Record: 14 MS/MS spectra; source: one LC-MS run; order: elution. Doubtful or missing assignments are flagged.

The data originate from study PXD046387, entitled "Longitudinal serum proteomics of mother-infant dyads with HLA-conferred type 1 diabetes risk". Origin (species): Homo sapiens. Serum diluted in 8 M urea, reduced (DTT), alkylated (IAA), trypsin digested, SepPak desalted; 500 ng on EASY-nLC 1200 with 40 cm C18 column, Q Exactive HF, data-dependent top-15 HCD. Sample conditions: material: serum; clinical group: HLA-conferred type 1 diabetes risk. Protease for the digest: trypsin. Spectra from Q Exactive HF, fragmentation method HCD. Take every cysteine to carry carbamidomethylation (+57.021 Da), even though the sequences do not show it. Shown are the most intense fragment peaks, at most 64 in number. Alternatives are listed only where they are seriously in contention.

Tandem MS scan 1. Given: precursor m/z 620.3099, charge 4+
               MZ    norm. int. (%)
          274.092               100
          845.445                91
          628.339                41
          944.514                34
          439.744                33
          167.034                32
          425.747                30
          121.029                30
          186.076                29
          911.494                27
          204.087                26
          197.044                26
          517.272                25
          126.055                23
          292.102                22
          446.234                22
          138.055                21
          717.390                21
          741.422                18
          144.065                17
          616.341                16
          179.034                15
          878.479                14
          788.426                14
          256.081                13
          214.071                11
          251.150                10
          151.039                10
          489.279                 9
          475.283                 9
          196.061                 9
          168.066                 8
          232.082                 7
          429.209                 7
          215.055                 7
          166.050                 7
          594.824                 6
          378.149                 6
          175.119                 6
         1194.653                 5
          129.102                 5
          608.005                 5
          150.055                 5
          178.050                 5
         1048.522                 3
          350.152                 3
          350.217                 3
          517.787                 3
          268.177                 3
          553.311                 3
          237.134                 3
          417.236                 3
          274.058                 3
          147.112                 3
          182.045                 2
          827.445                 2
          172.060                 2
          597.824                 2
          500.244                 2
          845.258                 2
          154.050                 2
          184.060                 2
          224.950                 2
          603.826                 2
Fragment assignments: {"175.119": "y1 +R", "446.234": "y4 +PSS", "517.272": "y5 +A", "616.341": "y6 +V", "717.390": "y7 +T", "788.426": "y8 +A", "845.445": "y9 +G", "944.514": "y10 +V", "1194.653": "y12 +LH", "597.824": "y12 2+", "628.339": "b5", "741.422": "b6 +L", "878.479": "b7 +H", "439.744": "b7 2+", "489.279": "b8 2+ +V", "517.787": "b9 2+ +G", "553.311": "b10 2+ +A", "603.826": "b11 2+ +T", "429.209": "y4-NH3", "500.244": "y5-NH3", "827.445": "y9-H2O", "268.177": "b2-NH3", "594.824": "b11-H2O 2+", "138.055": "HexNAc fragment", "144.065": "HexNAc fragment", "168.066": "HexNAc-2H2O", "186.076": "HexNAc-H2O", "204.087": "HexNAc", "274.092": "NeuAc-H2O", "292.102": "NeuAc", "608.005": "Y0 3+", "911.494": "Y0 2+", "237.134": "internal HV", "251.150": "internal LH", "350.217": "internal LHV"}
Possible sequences:
  KRVEDLHVGATVAPSSR, carrying O-linked sugar of composition HexNAc1Hex1NeuAc1 (+656.228 Da) at an undetermined site [highly likely, 90%]
Measured neutral mass: 2477.210 Da

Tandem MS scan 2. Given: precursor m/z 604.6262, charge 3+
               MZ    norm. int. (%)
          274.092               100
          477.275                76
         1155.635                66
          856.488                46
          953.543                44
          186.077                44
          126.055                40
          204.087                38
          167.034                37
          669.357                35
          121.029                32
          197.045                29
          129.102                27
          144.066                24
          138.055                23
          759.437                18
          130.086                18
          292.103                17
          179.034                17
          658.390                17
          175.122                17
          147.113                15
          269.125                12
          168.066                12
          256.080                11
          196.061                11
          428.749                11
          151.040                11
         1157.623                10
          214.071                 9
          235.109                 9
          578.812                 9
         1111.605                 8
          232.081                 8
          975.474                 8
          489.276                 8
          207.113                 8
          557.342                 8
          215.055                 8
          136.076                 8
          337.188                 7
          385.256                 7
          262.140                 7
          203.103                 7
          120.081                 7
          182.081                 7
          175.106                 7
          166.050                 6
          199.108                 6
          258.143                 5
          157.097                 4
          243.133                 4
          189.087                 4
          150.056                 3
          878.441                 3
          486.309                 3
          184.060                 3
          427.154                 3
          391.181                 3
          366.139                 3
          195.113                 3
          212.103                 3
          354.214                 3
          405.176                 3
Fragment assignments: {"175.122": "y1 +R", "385.256": "y3 +PI", "486.309": "y4 +T", "557.342": "y5 +A", "658.390": "y6 +T", "759.437": "y7 +T", "856.488": "y8 +P", "428.749": "y8 2+", "953.543": "y9 +P", "477.275": "y9 2+", "203.103": "b2 +TT", "175.106": "a2", "138.055": "HexNAc fragment", "144.066": "HexNAc fragment", "168.066": "HexNAc-2H2O", "186.077": "HexNAc-H2O", "204.087": "HexNAc", "274.092": "NeuAc-H2O", "292.103": "NeuAc", "366.139": "HexHexNAc", "1155.635": "Y0", "195.113": "internal PP", "199.108": "internal TP"}
Possible sequences:
  TTPPTTATPIR with O-linked sugar of composition HexNAc1Hex1NeuAc1 (+656.228 Da) (unlocalised) [highly likely, 90%]
Measured neutral mass: 1810.857 Da

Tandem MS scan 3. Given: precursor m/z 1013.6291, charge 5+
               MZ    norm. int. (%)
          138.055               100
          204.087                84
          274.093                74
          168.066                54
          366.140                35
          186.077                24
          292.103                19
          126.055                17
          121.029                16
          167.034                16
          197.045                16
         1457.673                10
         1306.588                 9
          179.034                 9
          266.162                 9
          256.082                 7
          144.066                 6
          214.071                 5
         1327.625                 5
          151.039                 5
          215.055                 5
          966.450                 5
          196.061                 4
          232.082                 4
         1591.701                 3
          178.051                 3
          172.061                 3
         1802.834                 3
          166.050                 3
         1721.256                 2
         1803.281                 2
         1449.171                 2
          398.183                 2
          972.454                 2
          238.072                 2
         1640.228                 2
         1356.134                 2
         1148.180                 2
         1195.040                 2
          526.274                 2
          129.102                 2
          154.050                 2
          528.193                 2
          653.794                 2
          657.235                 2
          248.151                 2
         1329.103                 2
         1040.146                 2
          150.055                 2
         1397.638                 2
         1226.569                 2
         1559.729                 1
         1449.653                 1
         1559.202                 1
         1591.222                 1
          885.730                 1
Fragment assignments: {"966.450": "y7", "1306.588": "y11", "653.794": "y11 2+", "398.183": "b3 +YPH", "526.274": "b4 +K", "1559.729": "b14", "138.055": "HexNAc fragment", "144.066": "HexNAc fragment", "168.066": "HexNAc-2H2O", "186.077": "HexNAc-H2O", "204.087": "HexNAc", "366.140": "HexHexNAc", "528.193": "Hex2HexNAc", "1356.134": "Y0 2+", "1457.673": "Y1 2+", "1559.202": "Y2 2+", "1640.228": "Y3 2+", "1721.256": "Y4 2+", "266.162": "internal HK"}
Possible sequences:
  YPHKPEINSTTHPGADLQENFCR, glycosylated (about 2353 Da of glycan, composition uncertain) [highly likely, 90%]
Measured neutral mass: 5063.109 Da

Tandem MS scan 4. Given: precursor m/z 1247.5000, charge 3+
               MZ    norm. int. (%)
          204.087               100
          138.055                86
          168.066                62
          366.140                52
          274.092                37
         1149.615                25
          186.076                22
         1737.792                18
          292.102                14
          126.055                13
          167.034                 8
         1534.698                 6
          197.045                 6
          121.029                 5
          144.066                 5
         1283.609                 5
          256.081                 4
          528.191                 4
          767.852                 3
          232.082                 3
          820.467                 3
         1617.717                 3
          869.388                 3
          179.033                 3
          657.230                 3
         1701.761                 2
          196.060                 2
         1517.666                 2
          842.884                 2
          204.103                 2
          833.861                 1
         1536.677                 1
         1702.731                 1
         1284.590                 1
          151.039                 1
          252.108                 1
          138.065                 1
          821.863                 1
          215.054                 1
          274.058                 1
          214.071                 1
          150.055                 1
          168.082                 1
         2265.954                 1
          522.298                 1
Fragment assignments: {"522.298": "y4", "820.467": "y7 +GQI", "1283.609": "y11", "252.108": "b2 +NH", "138.055": "HexNAc fragment", "144.066": "HexNAc fragment", "168.066": "HexNAc-2H2O", "186.076": "HexNAc-H2O", "204.087": "HexNAc", "274.092": "NeuAc-H2O", "292.102": "NeuAc", "366.140": "HexHexNAc", "528.191": "Hex2HexNAc", "657.230": "HexHexNAcNeuAc", "767.852": "Y0 2+", "869.388": "Y1 2+", "1534.698": "Y0", "1737.792": "Y1"}
Possible sequences:
  N[+2204.7724]HSCSEGQISIFR isolated at M+1 [highly likely, 90%]
Modifications: an N-glycan of composition HexNAc4Hex5NeuAc2 on N1
Bonds covered: 3 of 12
Measured neutral mass: 3739.478 Da (M+1 peak)

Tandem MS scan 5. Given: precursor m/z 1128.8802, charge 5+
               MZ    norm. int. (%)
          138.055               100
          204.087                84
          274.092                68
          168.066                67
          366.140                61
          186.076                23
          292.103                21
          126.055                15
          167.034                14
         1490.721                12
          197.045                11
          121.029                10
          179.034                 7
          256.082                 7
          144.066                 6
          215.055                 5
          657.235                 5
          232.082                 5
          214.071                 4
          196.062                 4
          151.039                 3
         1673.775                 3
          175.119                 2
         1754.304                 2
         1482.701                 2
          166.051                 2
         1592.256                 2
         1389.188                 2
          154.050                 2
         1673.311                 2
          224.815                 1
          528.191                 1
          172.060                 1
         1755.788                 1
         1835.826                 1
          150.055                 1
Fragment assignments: -
Possible sequences: unidentified
Measured neutral mass: 5639.365 Da

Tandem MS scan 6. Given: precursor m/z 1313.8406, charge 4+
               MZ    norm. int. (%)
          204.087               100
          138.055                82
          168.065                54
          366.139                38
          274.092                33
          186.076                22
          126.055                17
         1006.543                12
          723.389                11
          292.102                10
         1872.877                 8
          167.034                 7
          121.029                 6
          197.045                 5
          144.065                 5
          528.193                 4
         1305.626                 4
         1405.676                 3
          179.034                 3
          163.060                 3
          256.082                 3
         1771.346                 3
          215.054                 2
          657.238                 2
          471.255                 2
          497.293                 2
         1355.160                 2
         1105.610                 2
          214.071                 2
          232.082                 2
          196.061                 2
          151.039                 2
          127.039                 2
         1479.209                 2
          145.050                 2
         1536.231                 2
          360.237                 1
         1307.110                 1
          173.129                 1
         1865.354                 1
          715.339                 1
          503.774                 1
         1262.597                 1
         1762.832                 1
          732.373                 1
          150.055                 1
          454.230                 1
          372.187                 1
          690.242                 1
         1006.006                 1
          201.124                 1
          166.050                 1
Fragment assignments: -
Possible sequences: not identified
Measured neutral mass: 5251.333 Da

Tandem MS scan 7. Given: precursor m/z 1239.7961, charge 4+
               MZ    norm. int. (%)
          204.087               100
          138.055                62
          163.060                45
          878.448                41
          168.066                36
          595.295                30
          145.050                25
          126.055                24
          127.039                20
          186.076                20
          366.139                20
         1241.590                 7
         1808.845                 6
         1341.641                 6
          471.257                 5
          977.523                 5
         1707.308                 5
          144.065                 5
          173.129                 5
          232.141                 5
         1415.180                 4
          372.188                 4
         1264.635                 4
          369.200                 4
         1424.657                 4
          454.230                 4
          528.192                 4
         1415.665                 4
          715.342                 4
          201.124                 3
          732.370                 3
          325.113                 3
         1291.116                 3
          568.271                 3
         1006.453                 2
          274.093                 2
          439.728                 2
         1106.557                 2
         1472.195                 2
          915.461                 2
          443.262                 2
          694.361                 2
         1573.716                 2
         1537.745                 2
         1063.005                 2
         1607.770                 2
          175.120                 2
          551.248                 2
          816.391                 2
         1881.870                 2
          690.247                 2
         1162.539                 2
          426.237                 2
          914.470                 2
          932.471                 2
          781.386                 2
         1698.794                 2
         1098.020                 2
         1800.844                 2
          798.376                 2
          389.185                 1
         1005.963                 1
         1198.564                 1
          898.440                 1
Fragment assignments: {"175.120": "y1 +R", "232.141": "y2 +G", "369.200": "y3 +H", "595.295": "y5 +PE", "694.361": "y6 +V", "878.448": "y8 +PS", "439.728": "y8 2+", "977.523": "y9 +V", "1106.557": "y10 +E", "1264.635": "y12 +GT", "1424.657": "y13 +C", "1537.745": "y14 +L", "1881.870": "y17 +SQE", "1005.963": "y18 2+ +E", "1098.020": "y20 2+ +AL", "1162.539": "y21 2+ +E", "1241.590": "y23 2+ +SA", "1291.116": "y24 2+ +V", "1341.641": "y25 2+ +T", "1415.180": "y26 2+ +F", "1472.195": "y27 2+ +N", "201.124": "b2 +SL", "372.188": "b4 +GN", "471.257": "b5 +V", "732.370": "b7 +NF", "454.230": "b5-NH3", "568.271": "b6-NH3", "715.342": "b7-NH3", "816.391": "b8-NH3", "914.470": "b9-H2O", "915.461": "b9-NH3", "173.129": "a2", "443.262": "a5", "138.055": "HexNAc fragment", "144.065": "HexNAc fragment", "168.066": "HexNAc-2H2O", "186.076": "HexNAc-H2O", "204.087": "HexNAc", "366.139": "HexHexNAc", "528.192": "Hex2HexNAc", "1707.308": "Y0 2+", "1808.845": "Y1 2+"}
Possible sequences:
  SLGNVNFTVSAEALESQELCGTEVPSVPEHGR carrying about 1541 Da of N-glycan of unsettled composition, taking the precursor as the M+2 isotope peak [highly likely, 90%]
Measured neutral mass: 4955.155 Da

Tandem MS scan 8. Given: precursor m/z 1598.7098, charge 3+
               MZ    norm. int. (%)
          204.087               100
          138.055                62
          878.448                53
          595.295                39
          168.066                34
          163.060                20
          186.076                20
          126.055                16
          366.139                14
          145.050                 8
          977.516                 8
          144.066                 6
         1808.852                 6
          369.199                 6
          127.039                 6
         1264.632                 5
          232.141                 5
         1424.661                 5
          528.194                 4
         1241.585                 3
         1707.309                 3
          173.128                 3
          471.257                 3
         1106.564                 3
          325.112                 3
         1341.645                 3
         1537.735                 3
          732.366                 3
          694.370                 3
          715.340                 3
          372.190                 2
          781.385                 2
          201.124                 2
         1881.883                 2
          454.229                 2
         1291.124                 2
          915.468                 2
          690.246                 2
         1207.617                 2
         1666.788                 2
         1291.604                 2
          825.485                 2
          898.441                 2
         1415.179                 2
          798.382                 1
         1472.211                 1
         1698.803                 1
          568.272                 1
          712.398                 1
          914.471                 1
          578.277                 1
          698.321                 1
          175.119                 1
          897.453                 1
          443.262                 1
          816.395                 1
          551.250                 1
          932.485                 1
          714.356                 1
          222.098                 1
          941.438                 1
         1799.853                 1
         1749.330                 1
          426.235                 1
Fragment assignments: {"175.119": "y1 +R", "232.141": "y2 +G", "369.199": "y3 +H", "595.295": "y5 +PE", "694.370": "y6 +V", "781.385": "y7 +S", "878.448": "y8 +P", "977.516": "y9 +V", "1106.564": "y10 +E", "1207.617": "y11 +T", "1264.632": "y12 +G", "1424.661": "y13 +C", "1537.735": "y14 +L", "1666.788": "y15 +E", "1881.883": "y17 +SQ", "941.438": "y17 2+", "1241.585": "y23 2+", "1291.124": "y24 2+ +V", "1341.645": "y25 2+ +T", "1415.179": "y26 2+ +F", "1472.211": "y27 2+ +N", "201.124": "b2 +SL", "372.190": "b4 +GN", "471.257": "b5 +V", "732.366": "b7 +NF", "932.485": "b9 +TV", "578.277": "y5-NH3", "454.229": "b5-NH3", "568.272": "b6-NH3", "714.356": "b7-H2O", "715.340": "b7-NH3", "816.395": "b8-NH3", "914.471": "b9-H2O", "915.468": "b9-NH3", "173.128": "a2", "443.262": "a5", "138.055": "HexNAc fragment", "144.066": "HexNAc fragment", "168.066": "HexNAc-2H2O", "186.076": "HexNAc-H2O", "204.087": "HexNAc", "366.139": "HexHexNAc", "528.194": "Hex2HexNAc", "1707.309": "Y0 2+", "1808.852": "Y1 2+"}
Possible sequences:
  SLGNVNFTVSAEALESQELCGTEVPSVPEHGR, glycosylated (about 1378 Da of glycan, composition uncertain), taking the precursor as the M+2 isotope peak [highly likely, 90%]
Measured neutral mass: 4793.108 Da

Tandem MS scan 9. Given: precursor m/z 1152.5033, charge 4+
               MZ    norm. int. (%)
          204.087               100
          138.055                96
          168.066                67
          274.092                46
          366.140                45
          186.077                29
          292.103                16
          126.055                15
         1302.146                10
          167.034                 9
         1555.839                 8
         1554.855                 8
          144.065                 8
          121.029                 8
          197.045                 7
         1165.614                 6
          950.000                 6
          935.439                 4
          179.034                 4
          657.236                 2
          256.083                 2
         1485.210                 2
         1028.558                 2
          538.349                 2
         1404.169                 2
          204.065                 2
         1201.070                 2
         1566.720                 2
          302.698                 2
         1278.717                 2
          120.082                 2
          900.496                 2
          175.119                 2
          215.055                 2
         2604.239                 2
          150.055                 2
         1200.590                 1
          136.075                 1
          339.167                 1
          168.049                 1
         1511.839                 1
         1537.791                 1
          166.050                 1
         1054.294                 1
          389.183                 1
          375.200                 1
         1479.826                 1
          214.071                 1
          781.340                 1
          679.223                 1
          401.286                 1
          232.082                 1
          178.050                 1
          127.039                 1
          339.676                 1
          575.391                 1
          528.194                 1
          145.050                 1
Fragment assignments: {"175.119": "y1 +R", "401.286": "y3 +LL", "538.349": "y4 +H", "900.496": "y7 +SFQ", "1028.558": "y8 +Q", "1165.614": "y9 +H", "1278.717": "y10 +I", "375.200": "b3 +FNL", "138.055": "HexNAc fragment", "144.065": "HexNAc fragment", "168.066": "HexNAc-2H2O", "186.077": "HexNAc-H2O", "204.087": "HexNAc", "274.092": "NeuAc-H2O", "292.103": "NeuAc", "366.140": "HexHexNAc", "528.194": "Hex2HexNAc", "657.236": "HexHexNAcNeuAc", "1200.590": "Y0 2+", "1302.146": "Y1 2+", "120.082": "imm. F"}
Possible sequences:
  FN[+2204.7724]LTETSEAEIHQSFQHLLR isolated at M+2 [highly likely, 90%]
Modifications: an N-glycan of composition HexNAc4Hex5NeuAc2 on N2
Bonds covered: 8 of 19
Measured neutral mass: 4605.984 Da (M+2 peak)

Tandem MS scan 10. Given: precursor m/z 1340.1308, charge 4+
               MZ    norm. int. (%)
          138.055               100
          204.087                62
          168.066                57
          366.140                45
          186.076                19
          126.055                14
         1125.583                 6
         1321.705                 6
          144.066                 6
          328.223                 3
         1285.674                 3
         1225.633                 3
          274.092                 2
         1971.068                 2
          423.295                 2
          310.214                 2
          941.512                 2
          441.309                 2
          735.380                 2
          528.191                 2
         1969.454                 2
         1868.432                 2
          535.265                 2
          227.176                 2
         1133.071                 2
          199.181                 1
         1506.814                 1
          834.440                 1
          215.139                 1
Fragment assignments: -
Possible sequences: not identified
Measured neutral mass: 5356.494 Da

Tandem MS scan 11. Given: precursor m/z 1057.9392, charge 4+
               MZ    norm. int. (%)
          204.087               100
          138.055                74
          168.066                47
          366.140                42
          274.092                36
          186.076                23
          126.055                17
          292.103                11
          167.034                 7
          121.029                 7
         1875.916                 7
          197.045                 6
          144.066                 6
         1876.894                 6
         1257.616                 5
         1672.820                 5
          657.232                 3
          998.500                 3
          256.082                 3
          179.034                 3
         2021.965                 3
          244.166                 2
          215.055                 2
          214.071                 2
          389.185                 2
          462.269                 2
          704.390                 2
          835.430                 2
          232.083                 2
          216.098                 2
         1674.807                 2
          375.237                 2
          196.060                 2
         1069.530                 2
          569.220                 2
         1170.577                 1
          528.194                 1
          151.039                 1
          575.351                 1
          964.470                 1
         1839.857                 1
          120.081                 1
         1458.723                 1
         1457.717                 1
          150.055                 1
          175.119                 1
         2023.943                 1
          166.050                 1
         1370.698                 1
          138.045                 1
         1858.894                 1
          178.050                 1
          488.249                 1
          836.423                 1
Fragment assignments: {"175.119": "y1 +R", "375.237": "y3 +SL", "462.269": "y4 +S", "575.351": "y5 +L", "704.390": "y6 +E", "835.430": "y7 +M", "998.500": "y8 +Y", "1069.530": "y9 +A", "1170.577": "y10 +T", "1257.616": "y11 +S", "1370.698": "y12 +I", "1457.717": "y13 +S", "216.098": "b2 +NT", "138.055": "HexNAc fragment", "144.066": "HexNAc fragment", "168.066": "HexNAc-2H2O", "186.076": "HexNAc-H2O", "204.087": "HexNAc", "274.092": "NeuAc-H2O", "292.103": "NeuAc", "366.140": "HexHexNAc", "528.194": "Hex2HexNAc", "657.232": "HexHexNAcNeuAc", "1672.820": "Y0", "1875.916": "Y1", "2021.965": "Y1+Fuc", "1458.723": "y13 isotope"}
Possible sequences:
  N[+2553.9097]TSISTAYMELSSLR isolated at M+2 [highly likely, 90%]
Modifications: an N-glycan of composition HexNAc5Hex5Fuc1NeuAc2 on N1
Bonds covered: 12 of 14
Measured neutral mass: 4227.728 Da (M+2 peak)

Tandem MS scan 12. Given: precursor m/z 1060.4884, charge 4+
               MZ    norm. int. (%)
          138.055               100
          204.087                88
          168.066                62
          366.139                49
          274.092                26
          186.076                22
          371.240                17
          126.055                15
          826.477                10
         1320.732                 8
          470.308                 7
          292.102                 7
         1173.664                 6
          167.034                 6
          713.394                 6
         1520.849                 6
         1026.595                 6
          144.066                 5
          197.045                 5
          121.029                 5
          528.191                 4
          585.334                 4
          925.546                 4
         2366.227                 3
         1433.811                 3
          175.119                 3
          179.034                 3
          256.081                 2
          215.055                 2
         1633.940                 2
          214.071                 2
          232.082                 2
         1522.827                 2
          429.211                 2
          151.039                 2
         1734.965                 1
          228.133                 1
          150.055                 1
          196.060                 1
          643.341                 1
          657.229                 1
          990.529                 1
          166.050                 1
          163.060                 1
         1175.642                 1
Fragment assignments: -
Possible sequences: unknown
Measured neutral mass: 4237.924 Da

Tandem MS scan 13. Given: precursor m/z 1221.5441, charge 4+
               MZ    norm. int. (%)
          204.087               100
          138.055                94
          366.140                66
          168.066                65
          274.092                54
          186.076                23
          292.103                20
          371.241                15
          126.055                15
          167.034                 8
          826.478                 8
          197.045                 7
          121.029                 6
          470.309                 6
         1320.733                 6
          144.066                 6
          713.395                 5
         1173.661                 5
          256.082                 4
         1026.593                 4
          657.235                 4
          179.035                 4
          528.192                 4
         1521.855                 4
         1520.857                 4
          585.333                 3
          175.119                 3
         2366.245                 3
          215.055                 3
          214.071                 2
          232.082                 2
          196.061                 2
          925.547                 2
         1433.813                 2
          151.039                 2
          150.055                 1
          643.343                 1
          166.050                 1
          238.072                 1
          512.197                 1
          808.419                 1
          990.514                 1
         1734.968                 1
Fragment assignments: -
Possible sequences: no reliable match
Measured neutral mass: 4882.147 Da

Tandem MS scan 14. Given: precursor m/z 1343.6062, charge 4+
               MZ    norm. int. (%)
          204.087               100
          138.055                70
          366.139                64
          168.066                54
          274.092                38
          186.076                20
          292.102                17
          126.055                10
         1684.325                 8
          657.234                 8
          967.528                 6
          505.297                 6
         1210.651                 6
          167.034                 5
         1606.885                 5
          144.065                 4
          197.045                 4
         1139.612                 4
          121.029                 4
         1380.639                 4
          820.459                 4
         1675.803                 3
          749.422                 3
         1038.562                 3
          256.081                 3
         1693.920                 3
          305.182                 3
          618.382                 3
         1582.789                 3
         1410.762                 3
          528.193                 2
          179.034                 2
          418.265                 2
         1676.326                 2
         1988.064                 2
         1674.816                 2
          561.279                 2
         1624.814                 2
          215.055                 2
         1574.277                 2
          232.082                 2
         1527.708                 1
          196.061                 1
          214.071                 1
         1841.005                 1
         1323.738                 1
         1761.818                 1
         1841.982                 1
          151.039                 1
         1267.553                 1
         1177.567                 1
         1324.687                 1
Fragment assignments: -
Possible sequences: none found
Measured neutral mass: 5370.396 Da